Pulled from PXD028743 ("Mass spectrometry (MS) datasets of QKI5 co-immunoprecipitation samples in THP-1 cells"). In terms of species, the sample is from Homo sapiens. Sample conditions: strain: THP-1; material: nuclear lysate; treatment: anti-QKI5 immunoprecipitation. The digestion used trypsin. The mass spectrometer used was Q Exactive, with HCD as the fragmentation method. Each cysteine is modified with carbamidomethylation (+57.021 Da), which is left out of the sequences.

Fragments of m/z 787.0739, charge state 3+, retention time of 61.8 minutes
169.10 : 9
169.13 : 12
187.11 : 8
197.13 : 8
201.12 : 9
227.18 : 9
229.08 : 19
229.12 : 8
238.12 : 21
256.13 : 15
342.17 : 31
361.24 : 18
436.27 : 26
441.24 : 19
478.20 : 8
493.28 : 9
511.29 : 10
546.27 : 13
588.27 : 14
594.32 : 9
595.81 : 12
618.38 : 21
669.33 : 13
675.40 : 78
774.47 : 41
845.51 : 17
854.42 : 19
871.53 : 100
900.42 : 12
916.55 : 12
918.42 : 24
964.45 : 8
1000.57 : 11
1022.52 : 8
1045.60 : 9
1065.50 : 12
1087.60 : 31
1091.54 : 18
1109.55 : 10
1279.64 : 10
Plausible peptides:
1. (ac)-ADIVM(ox)TQTPASVSEPVGGTVTIK (99%)
Mods: acetylation on the N-terminus and oxidation on M5
Formula: C101H171N25O37S
Theoretical neutral mass: 2358.1988 Da
Mass error: +0.4 ppm
Bond coverage: 12 of 22
Peak assignments:
y3 361.24
y6 618.38
y7 675.40
y8 774.47
y9 871.53
y9++ 436.27
y10 1000.57
y11 1087.60
b2 229.08
b3 342.17
b4 441.24
b5 588.27
b8 918.42
b8-CH4SO 854.42
b8-H2O 900.42
b10-CH4SO 1022.52
b11-CH4SO 1109.55
int PA 169.10
int PV-CO 169.13
int SV 187.11
int PV 197.13
int TV 201.12
int DI 229.12
int PAS-H2O 238.12
int PAS 256.13
int M(ox)TQT 478.20
int PVGGTV 511.29